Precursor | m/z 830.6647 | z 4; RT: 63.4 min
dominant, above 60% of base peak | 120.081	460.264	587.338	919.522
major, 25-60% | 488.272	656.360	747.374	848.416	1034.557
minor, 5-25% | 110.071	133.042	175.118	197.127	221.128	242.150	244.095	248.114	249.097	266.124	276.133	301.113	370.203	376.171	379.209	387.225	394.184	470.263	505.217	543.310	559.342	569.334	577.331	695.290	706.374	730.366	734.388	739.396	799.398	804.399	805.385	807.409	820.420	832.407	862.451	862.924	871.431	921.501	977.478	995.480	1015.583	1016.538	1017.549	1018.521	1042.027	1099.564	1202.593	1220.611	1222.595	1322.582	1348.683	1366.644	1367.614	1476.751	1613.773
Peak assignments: Imm-H 110.07, Imm-F 120.08, Imm-C(cam) 133.04, y_1 175.12, GAL internal 242.15, QD internal 244.10, QH internal 266.12, FQ internal 276.13, QDG internal 301.11, b_3-NH3 370.20, b_3 387.23, QHQ internal 394.18, y_8 2+ 460.26, b_4-H2O 470.26, b_4 488.27, a_5 559.34, b_5-H2O 569.33, y_5 577.33, b_5 587.34, y_6 706.37, y_12-NH3 2+ 730.37, b_6 747.37, y_13 2+ 807.41, a_7 820.42, b_7 848.42, y_14-NH3 2+ 862.92, y_14 2+ 871.43, y_8 919.52, b_8-H2O 977.48, b_8 995.48, y_9-H2O 1016.54, y_9-H2O iso1 1017.55, y_9 1034.56, y_10-H2O 1202.59, y_10 1220.61, y_11 1348.68, b_12 1366.64, y_12 1476.75, y_13 1613.77
Interpretation: K(+28.03)TETVC(+57.02)TFQDGALVQHQQWDGK(+28.03)ESTITR [moderate]

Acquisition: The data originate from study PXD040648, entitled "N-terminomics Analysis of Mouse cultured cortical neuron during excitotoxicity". The sample is from Mus musculus. Peptides were produced with trypsin as the protease. Instrument: LTQ Orbitrap, HCD.